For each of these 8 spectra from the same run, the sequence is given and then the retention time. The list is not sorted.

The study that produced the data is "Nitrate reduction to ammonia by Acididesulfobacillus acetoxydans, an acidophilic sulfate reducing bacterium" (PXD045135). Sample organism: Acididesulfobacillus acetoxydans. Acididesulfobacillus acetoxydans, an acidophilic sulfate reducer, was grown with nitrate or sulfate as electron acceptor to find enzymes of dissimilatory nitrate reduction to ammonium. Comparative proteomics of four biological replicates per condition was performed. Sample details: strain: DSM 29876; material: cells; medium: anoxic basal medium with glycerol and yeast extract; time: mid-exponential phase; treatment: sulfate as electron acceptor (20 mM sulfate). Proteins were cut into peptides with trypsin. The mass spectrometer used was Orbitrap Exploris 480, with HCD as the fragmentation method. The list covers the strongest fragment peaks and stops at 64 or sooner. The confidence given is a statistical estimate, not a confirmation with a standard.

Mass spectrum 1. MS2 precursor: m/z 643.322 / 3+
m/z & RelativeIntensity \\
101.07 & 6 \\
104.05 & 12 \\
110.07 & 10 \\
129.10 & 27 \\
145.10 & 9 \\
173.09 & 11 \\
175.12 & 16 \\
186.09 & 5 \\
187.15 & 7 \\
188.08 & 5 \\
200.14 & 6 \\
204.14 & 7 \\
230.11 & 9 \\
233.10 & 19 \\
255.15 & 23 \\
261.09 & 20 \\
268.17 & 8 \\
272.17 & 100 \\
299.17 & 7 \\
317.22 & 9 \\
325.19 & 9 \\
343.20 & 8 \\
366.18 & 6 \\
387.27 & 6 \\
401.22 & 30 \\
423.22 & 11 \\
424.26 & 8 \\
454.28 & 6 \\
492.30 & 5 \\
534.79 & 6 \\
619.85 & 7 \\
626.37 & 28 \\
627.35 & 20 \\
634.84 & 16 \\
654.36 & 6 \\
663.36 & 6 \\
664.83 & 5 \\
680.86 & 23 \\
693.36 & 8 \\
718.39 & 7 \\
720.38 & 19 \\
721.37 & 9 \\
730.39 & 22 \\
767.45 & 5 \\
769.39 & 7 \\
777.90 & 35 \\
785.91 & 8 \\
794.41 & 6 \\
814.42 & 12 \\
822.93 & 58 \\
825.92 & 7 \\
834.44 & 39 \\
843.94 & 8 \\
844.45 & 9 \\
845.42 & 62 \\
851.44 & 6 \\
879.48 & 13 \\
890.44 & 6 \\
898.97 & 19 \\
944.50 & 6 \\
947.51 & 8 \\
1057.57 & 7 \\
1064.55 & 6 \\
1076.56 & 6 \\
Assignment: MEIDNSAVGRHPEFGIR 0.99
Annotation:
immonium M: 104.05
immonium H: 110.07
y1: 175.12
a2: 233.10
b2: 261.09
y4: 492.30
y9²⁺: 534.79
y11²⁺: 619.85
y12²⁺: 663.36
y6: 718.39
y13²⁺: 720.38
y14-NH3²⁺: 769.39
y14²⁺: 777.90
y15-NH3²⁺: 825.92
y15²⁺: 834.44
Another precursor seems to contribute: ATIGQVGNLEHENIHLGK/3 at m/z 644.01, with b2 173.09, y2 204.14, y3 317.22, b4 343.20, y4 454.28, b7 627.35, y8 947.51, y9 1076.56
Elution time: 20.9 minutes

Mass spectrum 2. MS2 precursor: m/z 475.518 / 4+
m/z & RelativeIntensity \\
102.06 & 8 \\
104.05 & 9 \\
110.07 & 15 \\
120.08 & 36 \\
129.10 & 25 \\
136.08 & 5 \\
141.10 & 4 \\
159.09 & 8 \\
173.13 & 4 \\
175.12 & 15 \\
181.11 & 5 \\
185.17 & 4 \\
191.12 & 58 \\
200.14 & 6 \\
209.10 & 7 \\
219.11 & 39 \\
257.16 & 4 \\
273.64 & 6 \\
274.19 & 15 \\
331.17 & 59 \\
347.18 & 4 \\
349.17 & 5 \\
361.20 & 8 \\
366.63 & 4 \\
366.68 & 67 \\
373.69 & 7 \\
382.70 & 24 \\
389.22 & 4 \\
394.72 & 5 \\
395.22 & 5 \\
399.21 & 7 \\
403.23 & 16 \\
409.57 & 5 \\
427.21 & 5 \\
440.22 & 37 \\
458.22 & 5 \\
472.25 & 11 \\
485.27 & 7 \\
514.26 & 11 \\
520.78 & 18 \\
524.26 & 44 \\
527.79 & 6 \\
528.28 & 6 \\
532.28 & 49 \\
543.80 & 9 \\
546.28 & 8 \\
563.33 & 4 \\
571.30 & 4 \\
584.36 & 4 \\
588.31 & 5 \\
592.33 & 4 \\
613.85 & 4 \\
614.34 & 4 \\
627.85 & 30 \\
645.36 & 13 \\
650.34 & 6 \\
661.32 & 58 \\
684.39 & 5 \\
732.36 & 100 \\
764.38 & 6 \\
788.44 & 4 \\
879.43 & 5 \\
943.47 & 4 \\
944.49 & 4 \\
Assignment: AKKEWDKLSPAIEEVR 0.99
Annotation:
immonium E: 102.06
immonium W: 159.09
y1: 175.12
b2: 200.14
y2-NH3: 257.16
y2: 274.19
b10³⁺: 395.22
y3: 403.23
y4-H2O: 514.26
y4: 532.28
b9²⁺: 543.80
b10²⁺: 592.33
b11²⁺: 627.85
y5: 645.36
b12²⁺: 684.39
Another precursor seems to contribute: AFAHYRW/2 at m/z 475.74, with b2 219.11, y2 361.20, y3 524.26, y4 661.32, y5 732.36, y6 879.43
Elution time: 20.7 minutes

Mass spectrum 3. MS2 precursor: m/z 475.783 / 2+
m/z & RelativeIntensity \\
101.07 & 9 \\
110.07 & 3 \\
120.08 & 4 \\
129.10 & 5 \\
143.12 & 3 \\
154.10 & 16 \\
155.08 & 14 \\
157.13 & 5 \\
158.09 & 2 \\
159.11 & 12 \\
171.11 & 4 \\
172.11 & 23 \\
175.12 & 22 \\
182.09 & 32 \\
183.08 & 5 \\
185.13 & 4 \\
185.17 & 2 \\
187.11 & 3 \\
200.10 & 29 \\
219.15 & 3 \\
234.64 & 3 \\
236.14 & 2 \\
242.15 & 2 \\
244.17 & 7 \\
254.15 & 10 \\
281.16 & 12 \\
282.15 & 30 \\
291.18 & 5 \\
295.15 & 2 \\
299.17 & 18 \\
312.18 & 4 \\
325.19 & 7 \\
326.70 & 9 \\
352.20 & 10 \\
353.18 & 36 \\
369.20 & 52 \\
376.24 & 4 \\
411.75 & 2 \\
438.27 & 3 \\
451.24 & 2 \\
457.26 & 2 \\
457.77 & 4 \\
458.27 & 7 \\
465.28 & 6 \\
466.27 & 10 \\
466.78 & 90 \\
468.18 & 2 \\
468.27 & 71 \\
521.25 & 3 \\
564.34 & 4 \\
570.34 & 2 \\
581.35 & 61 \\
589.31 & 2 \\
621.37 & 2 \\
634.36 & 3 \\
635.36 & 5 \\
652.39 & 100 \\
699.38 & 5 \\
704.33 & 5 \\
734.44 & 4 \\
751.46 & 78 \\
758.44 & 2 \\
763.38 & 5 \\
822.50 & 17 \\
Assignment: QAVALVGHR 0.99
Annotation:
a1: 101.07
immonium H: 110.07
int AV-CO: 143.12
int AL-CO: 157.13
y1-NH3: 158.09
int AV: 171.11
a2: 172.11
y1: 175.12
b2-H2O: 182.09
b2-NH3: 183.08
int AL: 185.13
b2: 200.10
y4²⁺: 234.64
int AVA: 242.15
b3-H2O: 281.16
b3-NH3: 282.15
y5²⁺: 291.18
y2-NH3: 295.15
b3: 299.17
y2: 312.18
y6²⁺: 326.70
b4-NH3: 353.18
y3: 369.20
y7²⁺: 376.24
y8²⁺: 411.75
y4-NH3: 451.24
b5-H2O: 465.28
b5-NH3: 466.27
prec-H2O²⁺: 466.78
y4: 468.27
y5: 581.35
b7-H2O: 621.37
y6-NH3: 635.36
y6: 652.39
y7-NH3: 734.44
y7: 751.46
b8-H2O: 758.44
y8: 822.50
Elution time: 8.3 minutes

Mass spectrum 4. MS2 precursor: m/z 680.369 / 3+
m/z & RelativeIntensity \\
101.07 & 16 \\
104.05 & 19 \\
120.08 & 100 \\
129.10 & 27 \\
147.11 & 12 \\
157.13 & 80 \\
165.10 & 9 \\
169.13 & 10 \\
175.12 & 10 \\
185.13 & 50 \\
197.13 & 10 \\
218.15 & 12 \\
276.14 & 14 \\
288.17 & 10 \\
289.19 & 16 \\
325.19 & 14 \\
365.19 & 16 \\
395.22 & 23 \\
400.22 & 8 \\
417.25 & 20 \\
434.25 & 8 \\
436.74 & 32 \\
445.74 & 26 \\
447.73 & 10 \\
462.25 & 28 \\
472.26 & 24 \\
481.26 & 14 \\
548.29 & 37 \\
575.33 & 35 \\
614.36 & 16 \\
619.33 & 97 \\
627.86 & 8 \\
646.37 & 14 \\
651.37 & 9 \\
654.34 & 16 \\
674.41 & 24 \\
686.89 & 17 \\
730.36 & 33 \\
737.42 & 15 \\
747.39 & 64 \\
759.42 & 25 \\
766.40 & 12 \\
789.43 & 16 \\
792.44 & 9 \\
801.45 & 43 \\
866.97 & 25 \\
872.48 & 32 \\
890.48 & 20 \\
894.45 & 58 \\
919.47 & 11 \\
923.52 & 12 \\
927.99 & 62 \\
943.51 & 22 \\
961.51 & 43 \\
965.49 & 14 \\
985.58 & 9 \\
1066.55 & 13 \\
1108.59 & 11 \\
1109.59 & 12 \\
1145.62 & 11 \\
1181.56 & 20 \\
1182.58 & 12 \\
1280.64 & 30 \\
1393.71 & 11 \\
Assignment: IAPVQHIVDTAFQAMQAAK 0.99
Annotation:
immonium Q: 101.07
immonium M: 104.05
immonium F: 120.08
y1-H2O: 129.10
y1: 147.11
a2: 157.13
int PV-CO: 169.13
b2: 185.13
int PV: 197.13
y2: 218.15
int FQ: 276.14
y3: 289.19
int PVQ: 325.19
int VQH: 365.19
y4-NH3: 400.22
y4: 417.25
y8²⁺: 447.73
int PVQH: 462.25
y5: 548.29
int PVQHI: 575.33
y6: 619.33
b6: 646.37
int PVQHIV: 674.41
y7-NH3: 730.36
y7: 747.39
b16-H2O²⁺: 866.97
y8: 894.45
y17-NH3²⁺: 919.47
y17²⁺: 927.99
y9: 965.49
y10: 1066.55
b11: 1145.62
y11: 1181.56
y12: 1280.64
y13: 1393.71
Elution time: 40.5 minutes

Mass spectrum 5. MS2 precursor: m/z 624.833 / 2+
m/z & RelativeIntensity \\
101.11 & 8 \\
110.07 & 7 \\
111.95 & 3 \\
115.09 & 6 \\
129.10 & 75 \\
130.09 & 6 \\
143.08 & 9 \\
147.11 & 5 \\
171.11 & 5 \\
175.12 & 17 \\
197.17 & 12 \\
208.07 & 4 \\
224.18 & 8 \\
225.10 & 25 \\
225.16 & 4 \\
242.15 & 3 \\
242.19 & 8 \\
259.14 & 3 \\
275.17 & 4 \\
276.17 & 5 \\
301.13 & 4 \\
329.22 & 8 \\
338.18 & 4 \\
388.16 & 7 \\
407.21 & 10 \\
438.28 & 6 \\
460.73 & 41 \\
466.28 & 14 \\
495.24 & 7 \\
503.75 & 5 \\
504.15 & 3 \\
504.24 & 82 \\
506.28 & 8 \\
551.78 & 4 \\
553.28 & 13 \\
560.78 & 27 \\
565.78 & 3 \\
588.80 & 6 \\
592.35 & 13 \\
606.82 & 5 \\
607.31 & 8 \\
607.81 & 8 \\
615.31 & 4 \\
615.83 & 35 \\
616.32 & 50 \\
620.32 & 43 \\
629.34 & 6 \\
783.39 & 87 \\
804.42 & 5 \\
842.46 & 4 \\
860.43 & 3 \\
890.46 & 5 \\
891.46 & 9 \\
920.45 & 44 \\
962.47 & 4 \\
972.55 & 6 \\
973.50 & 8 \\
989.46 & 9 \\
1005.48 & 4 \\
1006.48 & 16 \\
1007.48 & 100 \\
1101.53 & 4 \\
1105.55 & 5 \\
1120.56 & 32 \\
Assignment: KLSHYNVMTR 0.99
Annotation:
a1: 101.11
immonium H: 110.07
y1: 175.12
b2-H2O: 224.18
int SH: 225.10
b2-NH3: 225.16
b2: 242.19
y2-NH3: 259.14
y2: 276.17
int HY: 301.13
b3: 329.22
int LSH: 338.18
int SHY: 388.16
y3: 407.21
a4: 438.28
y7²⁺: 460.73
b4: 466.28
y8-H2O²⁺: 495.24
y8²⁺: 504.24
y4: 506.28
y9-H2O²⁺: 551.78
y9²⁺: 560.78
prec-H2O²⁺: 615.83
prec-NH3²⁺: 616.32
y5: 620.32
b5: 629.34
y6: 783.39
b7: 842.46
y7: 920.45
b8: 973.50
y8: 1007.48
y9: 1120.56
Elution time: 9.4 minutes

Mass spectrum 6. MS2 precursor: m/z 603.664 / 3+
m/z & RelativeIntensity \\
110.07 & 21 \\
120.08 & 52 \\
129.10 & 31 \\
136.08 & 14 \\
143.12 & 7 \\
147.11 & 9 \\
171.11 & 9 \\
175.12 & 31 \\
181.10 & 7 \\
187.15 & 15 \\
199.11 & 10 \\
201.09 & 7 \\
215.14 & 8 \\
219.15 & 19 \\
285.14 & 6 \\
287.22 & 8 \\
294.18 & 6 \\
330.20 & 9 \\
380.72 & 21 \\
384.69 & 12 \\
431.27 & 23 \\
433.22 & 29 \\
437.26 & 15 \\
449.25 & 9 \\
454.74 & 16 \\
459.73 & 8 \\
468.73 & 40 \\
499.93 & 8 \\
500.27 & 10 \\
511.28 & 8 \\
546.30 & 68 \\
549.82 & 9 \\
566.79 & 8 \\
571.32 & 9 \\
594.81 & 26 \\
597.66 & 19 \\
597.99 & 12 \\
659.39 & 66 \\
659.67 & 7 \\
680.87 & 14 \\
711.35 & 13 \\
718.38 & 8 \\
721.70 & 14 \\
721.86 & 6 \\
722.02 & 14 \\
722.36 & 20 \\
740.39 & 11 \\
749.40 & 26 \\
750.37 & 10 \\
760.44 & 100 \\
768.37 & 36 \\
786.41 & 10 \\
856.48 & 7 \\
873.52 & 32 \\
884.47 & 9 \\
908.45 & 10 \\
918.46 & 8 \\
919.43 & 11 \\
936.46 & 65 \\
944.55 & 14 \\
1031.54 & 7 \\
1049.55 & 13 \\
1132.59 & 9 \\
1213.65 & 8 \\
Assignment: PTIHFDGPALTIDQKR 0.99
Annotation:
immonium H: 110.07
immonium F: 120.08
a2: 171.11
y1: 175.12
b2-H2O: 181.10
int TI-CO: 187.15
b2: 199.11
int TI: 215.14
int HF: 285.14
b3-H2O: 294.18
y5²⁺: 330.20
y6²⁺: 380.72
b7²⁺: 384.69
y3: 431.27
b8²⁺: 433.22
y7²⁺: 437.26
b4: 449.25
b9-H2O²⁺: 459.73
b9²⁺: 468.73
y13³⁺: 499.93
y13³⁺ 13C: 500.27
y4: 546.30
y10²⁺: 549.82
b11-H2O²⁺: 566.79
prec-H2O³⁺: 597.66
prec-NH3³⁺: 597.99
y5: 659.39
y12²⁺: 680.87
b6: 711.35
y13-H2O²⁺: 740.39
y13²⁺: 749.40
b7-H2O: 750.37
y6: 760.44
b7: 768.37
y7-NH3: 856.48
y7: 873.52
b9-H2O: 918.46
b9: 936.46
y8: 944.55
b10-H2O: 1031.54
b10: 1049.55
b11-H2O: 1132.59
y11: 1213.65
Elution time: 24.3 minutes

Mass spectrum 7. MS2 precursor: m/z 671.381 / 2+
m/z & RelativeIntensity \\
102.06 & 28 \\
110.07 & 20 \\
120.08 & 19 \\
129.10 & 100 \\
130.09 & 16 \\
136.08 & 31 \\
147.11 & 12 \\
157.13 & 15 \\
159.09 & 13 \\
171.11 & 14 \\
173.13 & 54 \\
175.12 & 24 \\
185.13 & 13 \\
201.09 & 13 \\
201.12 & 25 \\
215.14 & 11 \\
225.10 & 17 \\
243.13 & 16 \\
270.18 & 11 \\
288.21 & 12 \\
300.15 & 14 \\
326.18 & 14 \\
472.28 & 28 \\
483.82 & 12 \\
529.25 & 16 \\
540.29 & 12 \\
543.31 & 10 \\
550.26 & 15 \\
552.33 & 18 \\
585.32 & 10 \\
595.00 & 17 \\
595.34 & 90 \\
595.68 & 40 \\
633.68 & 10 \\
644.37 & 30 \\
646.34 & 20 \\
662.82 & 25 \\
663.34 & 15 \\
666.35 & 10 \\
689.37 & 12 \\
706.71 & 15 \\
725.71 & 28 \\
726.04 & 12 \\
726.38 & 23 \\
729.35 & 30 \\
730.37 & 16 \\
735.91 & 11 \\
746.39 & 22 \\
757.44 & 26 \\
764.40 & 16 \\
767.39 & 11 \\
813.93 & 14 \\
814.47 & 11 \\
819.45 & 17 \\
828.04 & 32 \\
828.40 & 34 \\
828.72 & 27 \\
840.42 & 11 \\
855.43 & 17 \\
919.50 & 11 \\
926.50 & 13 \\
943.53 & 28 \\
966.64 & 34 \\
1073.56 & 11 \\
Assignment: VGLEWLTAPEVK 0.99
Annotation:
immonium E: 102.06
a2: 129.10
y1-NH3: 130.09
y1: 147.11
immonium W: 159.09
b3: 270.18
y4: 472.28
y5: 543.31
b5: 585.32
y6: 644.37
y7: 757.44
y8-NH3: 926.50
y8: 943.53
Elution time: 34.3 minutes

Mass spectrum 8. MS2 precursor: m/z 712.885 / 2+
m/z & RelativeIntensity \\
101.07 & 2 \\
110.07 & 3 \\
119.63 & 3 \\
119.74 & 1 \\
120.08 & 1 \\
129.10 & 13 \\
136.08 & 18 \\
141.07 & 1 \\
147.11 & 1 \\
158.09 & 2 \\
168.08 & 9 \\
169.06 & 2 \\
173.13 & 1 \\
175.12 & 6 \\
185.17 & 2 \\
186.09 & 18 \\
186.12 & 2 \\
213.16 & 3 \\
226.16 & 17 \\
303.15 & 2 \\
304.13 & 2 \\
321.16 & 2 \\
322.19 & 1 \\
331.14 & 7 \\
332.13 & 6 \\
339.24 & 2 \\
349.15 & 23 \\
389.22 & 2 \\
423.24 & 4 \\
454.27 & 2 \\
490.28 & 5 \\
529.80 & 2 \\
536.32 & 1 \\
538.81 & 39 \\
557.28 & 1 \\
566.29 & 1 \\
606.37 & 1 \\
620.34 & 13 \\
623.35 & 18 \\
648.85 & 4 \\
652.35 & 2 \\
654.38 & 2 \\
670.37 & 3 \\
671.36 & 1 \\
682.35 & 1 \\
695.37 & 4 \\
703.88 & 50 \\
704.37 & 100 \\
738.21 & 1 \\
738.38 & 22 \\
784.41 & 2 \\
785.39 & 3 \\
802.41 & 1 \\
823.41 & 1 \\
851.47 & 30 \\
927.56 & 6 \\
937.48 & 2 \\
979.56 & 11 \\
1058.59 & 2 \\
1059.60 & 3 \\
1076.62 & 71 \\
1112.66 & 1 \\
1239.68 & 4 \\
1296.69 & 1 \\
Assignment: QGYPKLDSITFR 0.99
Annotation:
a1: 101.07
immonium F: 120.08
immonium Y: 136.08
a2: 158.09
b2-H2O: 168.08
b2-NH3: 169.06
y1: 175.12
b2: 186.09
int PK: 226.16
a3: 321.16
y2: 322.19
b3-H2O: 331.14
b3-NH3: 332.13
int PKL: 339.24
b3: 349.15
int YPK: 389.22
y3: 423.24
int PKLD: 454.27
y8²⁺: 490.28
y9-H2O²⁺: 529.80
y4: 536.32
y9²⁺: 538.81
b5-NH3: 557.28
y10²⁺: 620.34
y5: 623.35
y11²⁺: 648.85
prec-H2O²⁺: 703.88
prec-NH3²⁺: 704.37
y6: 738.38
b7-H2O: 784.41
b7-NH3: 785.39
b7: 802.41
y7: 851.47
y8: 979.56
y9-H2O: 1058.59
y9: 1076.62
y10: 1239.68
y11: 1296.69
Elution time: 24.9 minutes